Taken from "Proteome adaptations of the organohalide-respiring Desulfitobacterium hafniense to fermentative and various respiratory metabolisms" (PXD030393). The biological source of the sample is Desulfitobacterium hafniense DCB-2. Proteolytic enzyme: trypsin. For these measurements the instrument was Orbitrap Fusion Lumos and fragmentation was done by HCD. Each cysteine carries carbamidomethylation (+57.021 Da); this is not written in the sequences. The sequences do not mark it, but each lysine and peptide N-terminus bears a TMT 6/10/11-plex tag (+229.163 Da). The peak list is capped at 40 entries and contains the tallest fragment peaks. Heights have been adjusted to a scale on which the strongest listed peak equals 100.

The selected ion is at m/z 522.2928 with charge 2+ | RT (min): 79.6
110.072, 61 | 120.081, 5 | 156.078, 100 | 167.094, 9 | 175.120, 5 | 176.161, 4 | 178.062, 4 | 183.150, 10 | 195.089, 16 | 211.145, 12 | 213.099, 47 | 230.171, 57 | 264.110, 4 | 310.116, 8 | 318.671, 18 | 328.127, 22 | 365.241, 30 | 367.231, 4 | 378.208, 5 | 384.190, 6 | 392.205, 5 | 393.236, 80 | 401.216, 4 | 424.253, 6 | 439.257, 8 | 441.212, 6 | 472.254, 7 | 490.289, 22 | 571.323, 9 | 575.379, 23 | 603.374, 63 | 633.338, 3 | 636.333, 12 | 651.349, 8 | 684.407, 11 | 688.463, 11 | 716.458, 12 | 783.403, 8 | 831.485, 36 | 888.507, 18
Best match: YPLIDGH, 99%
Calculated monoisotopic mass: 1042.5650 Da | Precursor mass error: +5.8 ppm | Matched intensity: 84% | Cleavages seen: 6 of 6 | Protein: DNA gyrase subunit A (gyrA, B8FXX1) | Precursor neutral mass: 1042.571 Da | Peptide ends: one end was not made by the enzyme | Stretches of unproven order: none
Fragment matches: immonium H (110.072), y1 (156.078), internal PL-CO (183.150), y2-H2O (195.089), internal PL (211.145), y2 (213.099), cleaved tag (230.171), y3-H2O (310.116), y3 (328.127), a1 (365.241), b1 (393.236), internal PLID (439.257), y4 (441.212), b2 (490.289), a3 (575.379), b3 (603.374), y6-H2O (633.338), y6 (651.349), a4 (688.463), b4 (716.458), b5 (831.485), b6 (888.507)